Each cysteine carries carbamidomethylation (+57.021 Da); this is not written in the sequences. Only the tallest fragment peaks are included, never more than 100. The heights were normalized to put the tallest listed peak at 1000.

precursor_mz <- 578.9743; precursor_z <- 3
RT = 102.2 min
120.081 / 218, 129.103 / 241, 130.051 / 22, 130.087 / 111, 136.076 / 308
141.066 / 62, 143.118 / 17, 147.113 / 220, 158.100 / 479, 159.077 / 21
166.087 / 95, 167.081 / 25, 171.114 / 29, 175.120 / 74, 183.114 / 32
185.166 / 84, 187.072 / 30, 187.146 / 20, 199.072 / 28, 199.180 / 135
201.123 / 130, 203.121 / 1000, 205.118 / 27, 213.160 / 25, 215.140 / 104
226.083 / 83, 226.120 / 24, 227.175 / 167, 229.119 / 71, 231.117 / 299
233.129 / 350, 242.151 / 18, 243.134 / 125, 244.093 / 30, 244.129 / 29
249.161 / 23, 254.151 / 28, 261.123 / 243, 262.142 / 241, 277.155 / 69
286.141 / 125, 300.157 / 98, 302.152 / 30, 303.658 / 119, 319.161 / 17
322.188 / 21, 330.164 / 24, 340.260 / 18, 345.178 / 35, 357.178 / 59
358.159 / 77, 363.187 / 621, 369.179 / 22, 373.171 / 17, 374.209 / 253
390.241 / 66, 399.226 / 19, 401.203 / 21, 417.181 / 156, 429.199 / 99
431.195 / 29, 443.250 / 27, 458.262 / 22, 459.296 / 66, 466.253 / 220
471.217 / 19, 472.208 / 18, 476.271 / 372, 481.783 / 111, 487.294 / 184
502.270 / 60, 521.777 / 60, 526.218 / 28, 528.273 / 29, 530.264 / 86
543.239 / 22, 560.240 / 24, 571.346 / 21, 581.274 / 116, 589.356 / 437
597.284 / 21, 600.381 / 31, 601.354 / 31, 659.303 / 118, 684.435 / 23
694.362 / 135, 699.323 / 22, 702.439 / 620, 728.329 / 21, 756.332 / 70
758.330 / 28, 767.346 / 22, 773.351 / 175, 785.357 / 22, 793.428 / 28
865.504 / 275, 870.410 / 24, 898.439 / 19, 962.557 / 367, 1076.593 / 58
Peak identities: 147.113 (y(1) +K), 262.142 (y(2) +D), 363.187 (y(3) +T), 476.271 (y(4) +I), 589.356 (y(5) +L), 702.439 (y(6) +L), 865.504 (y(7) +Y), 962.557 (y(8) +P), 481.783 (y(8)++), 1076.593 (y(9) +N), 231.117 (b(2) +MV), 302.152 (b(3) +A), 417.181 (b(4) +D), 530.264 (b(5) +L), 659.303 (b(6) +E), 773.351 (b(7) +N), 870.410 (b(8) +P), 129.103 (y(1)-H2O), 130.087 (y(1)-NH3), 244.129 (y(2)-H2O), 345.178 (y(3)-H2O), 458.262 (y(4)-H2O), 571.346 (y(5)-H2O), 684.435 (y(6)-H2O), 793.428 (y(14)-H2O++), 756.332 (b(7)-NH3), 203.121 (a(2)), 502.270 (a(5)), 143.118 (int VA-CO), 159.077 (int AD-CO), 171.114 (int VA), 187.072 (int AD), 187.146 (int IT-CO), 199.180 (int LL-CO), 201.123 (int DL-CO), 215.140 (int IT), 226.083 (int EN-H2O), 227.175 (int LL), 229.119 (int DL), 233.129 (int PY-CO), 243.134 (int LE), 244.093 (int EN), 249.161 (int YL-CO), 261.123 (int PY), 277.155 (int YL), 286.141 (int VAD), 300.157 (int ADL), 330.164 (int ITD), 340.260 (int LLI), 357.178 (int LEN), 358.159 (int DLE), 374.209 (int PYL), 390.241 (int YLL), 399.226 (int VADL), 429.199 (int ADLE), 443.250 (int LITD), 487.294 (int PYLL), 136.076 (imm Y)
Best match: MVADLENPYLLITDK
Match confidence: strong, 90%
Calculated mass: 1733.8910 Da
Mass error: +5.8 ppm
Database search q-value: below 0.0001
Organism: Streptococcus mutans
Observed mass: 1733.901 Da
Probably mixed in: ALHDNFSIKEGLMTTIHAYTGDQMVLDGPHR, charge 6, m/z 578.79; its peaks: 175.120 (y(1)), 322.188 (b(3)), 466.253 (y(4)), 694.362 (y(6)), 785.357 (b(7)), 898.439 (b(8))

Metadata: The origin of the sample is Streptococcus mutans serotype C. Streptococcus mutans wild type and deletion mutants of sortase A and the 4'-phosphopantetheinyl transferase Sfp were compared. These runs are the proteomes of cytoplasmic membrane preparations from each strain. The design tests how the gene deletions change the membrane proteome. Experimental condition: material: cytoplasmic membrane; medium: Terleckyj defined medium; genotype: wild type. Protease for the digest: trypsin. The instrument was Q Exactive HF.